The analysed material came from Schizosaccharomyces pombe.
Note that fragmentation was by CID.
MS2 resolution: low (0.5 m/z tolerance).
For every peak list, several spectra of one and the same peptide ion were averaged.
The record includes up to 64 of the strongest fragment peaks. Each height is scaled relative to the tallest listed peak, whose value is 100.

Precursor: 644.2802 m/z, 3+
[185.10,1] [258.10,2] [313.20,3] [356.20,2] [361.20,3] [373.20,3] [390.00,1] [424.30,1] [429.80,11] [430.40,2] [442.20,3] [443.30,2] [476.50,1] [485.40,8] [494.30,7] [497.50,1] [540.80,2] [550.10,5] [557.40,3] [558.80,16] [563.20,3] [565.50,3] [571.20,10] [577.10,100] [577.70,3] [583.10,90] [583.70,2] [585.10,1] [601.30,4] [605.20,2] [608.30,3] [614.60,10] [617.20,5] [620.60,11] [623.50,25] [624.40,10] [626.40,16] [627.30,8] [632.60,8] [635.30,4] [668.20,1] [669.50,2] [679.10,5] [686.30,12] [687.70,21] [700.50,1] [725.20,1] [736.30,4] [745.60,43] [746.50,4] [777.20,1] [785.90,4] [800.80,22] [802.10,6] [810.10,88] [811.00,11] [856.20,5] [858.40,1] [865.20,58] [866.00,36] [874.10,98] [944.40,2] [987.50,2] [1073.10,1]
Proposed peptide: ALQEDEEEEGTHSDVSR - 0.99
Modified residues: none; Chemical formula: C76H119N23O36; Explained intensity: 57%; Protein: eIF-2-alpha kinase activator gcn1 (gcn1, Q10105); Location: 1835-1851
Matched peaks:
[185.10,1] [n/a] [258.10,2] [n/a] [313.20,3] [b3] [356.20,2] [n/a] [361.20,3] [y3] [373.20,3] [n/a] [390.00,1] [n/a] [424.30,1] [n/a] [429.80,11] [y8^2] [430.40,2] [n/a] [442.20,3] [b4] [443.30,2] [n/a] [476.50,1] [n/a] [485.40,8] [y9-H2O^2] [494.30,7] [y9^2] [497.50,1] [n/a] [540.80,2] [n/a] [550.10,5] [n/a] [557.40,3] [n/a] [558.80,16] [y10^2] [563.20,3] [y5] [565.50,3] [n/a] [571.20,10] [n/a] [577.10,100] [n/a] [577.70,3] [n/a] [583.10,90] [y15^3] [583.70,2] [n/a] [585.10,1] [n/a] [601.30,4] [n/a] [605.20,2] [n/a] [608.30,3] [n/a] [614.60,10] [n/a] [617.20,5] [n/a] [620.60,11] [y16^3] [623.50,25] [y11^2] [624.40,10] [n/a] [626.40,16] [n/a] [627.30,8] [n/a] [632.60,8] [n/a] [635.30,4] [n/a] [668.20,1] [n/a] [669.50,2] [n/a] [679.10,5] [n/a] [686.30,12] [b6] [687.70,21] [y12^2] [700.50,1] [n/a] [725.20,1] [n/a] [736.30,4] [y13-H2O^2] [745.60,43] [y13^2] [746.50,4] [n/a] [777.20,1] [n/a] [785.90,4] [b14^2] [800.80,22] [y14-H2O^2] [802.10,6] [n/a] [810.10,88] [y14^2] [811.00,11] [n/a] [856.20,5] [n/a] [858.40,1] [y8] [865.20,58] [n/a] [866.00,36] [n/a] [874.10,98] [y15^2] [944.40,2] [b8] [987.50,2] [n/a] [1073.10,1] [n/a]